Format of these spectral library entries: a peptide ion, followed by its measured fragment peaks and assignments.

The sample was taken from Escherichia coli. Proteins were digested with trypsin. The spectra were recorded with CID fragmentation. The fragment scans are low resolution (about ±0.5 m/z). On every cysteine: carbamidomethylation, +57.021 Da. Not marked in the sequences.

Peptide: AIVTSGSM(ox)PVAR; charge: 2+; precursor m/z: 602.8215
185.13[5] (b2)
246.06[5] (y2)
284.13[6] (b3)
336.81[15]
343.15[5]
353.07[3]
357.13[6] (a4)
371.26[4]
385.16[13] (b4)
389.99[4]
397.02[5]
410.31[4]
411.11[4]
412.86[22]
416.16[4]
428.28[5]
433.00[3]
436.27[4]
438.23[8]
442.21[47] (y4)
443.24[9] (y4 iso1)
444.21[5]
445.14[8]
446.40[4]
450.81[16]
452.22[17]
453.27[5]
454.18[14] (b5-H2O)
455.06[4] (b5-H2O iso1)
456.22[17]
457.12[5]
461.18[8] (y9++)
470.22[14]
472.15[11] (b5)
482.98[5]
488.79[40]
492.58[7]
496.97[3]
501.81[10]
502.75[5]
510.92[58] (y10++)
513.90[4]
524.21[6]
526.71[22]
528.91[9]
538.96[6]
541.17[5]
542.03[4]
543.22[6]
545.15[7]
545.95[4]
546.88[4]
548.31[4]
549.23[5]
551.89[9]
552.80[4]
553.79[6]
556.53[7]
558.03[5]
558.95[6]
559.87[4]
561.43[5]
562.31[4]
566.26[9]
567.25[16] (y11++)
568.18[5]
570.51[7]
571.36[8]
572.20[5]
573.30[8]
575.76[8]
580.46[15]
581.41[16]
582.30[4]
584.45[46]
585.19[71]
586.17[22]
587.70[5]
589.18[10] (y5)
590.68[10]
591.64[4]
593.72[100] (p-H2O++)
594.75[7]
596.30[6]
620.60[6]
676.26[14] (y6)
733.26[44] (y7)
734.30[11] (y7 iso1)
745.19[12] (b8-H2O)
763.24[29] (b8)
764.24[7] (b8 iso1)
820.24[28] (y8)
821.26[6] (y8 iso1)
903.28[4] (y9-H2O)
921.30[40] (y9)
922.38[14] (y9 iso1)
959.34[7] (b10)
1008.29[8]
1020.31[7]
1030.48[8] (b11)
P(correct): 99%